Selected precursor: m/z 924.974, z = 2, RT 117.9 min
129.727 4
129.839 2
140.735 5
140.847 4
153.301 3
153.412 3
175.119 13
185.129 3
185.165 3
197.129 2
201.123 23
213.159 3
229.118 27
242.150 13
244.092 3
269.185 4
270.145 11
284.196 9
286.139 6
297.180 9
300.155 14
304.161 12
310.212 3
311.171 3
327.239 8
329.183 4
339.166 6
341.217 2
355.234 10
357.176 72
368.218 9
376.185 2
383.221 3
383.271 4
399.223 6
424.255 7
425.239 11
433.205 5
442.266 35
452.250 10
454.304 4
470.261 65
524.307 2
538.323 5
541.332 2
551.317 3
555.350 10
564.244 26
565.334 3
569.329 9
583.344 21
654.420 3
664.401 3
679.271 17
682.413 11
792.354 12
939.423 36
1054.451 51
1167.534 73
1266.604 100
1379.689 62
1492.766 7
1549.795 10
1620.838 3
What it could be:
1) DLAGLIVIDFIDMEER (confidence 99%)
Calculated mass: 1847.9339 Da
Matched intensity: 85%
Bonds covered: 14 of 15
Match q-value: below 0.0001
Species: Paracoccus denitrificans
Stretches of unproven order: D1-L2
Matched peaks: 175.119 y1 | 185.129 internal-LA | 185.165 internal-IV-CO | 201.123 a2 | 213.159 internal-IV | 229.118 b2 | 242.150 internal-LAG | 284.196 internal-GLI | 300.155 b3 | 304.161 y2 | 329.183 a4 | 339.166 b4-H2O | 355.234 internal-LAGL | 357.176 b4 | 376.185 internal-IDF | 433.205 y3 | 442.266 a5 | 452.250 b5-H2O | 470.261 b5 | 555.350 a6 | 564.244 y4 | 565.334 b6-H2O | 583.344 b6 | 654.420 a7 | 664.401 b7-H2O | 679.271 y5 | 682.413 b7 | 792.354 y6 | 939.423 y7 | 1054.451 y8 | 1167.534 y9 | 1266.604 y10 | 1379.689 y11 | 1492.766 y12 | 1549.795 y13 | 1620.838 y14

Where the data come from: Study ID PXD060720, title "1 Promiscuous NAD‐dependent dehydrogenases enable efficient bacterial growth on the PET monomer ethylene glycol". Source species: Paracoccus denitrificans SD1. Proteolytic enzyme: trypsin. Instrument: Orbitrap Exploris 480; fragmentation: HCD.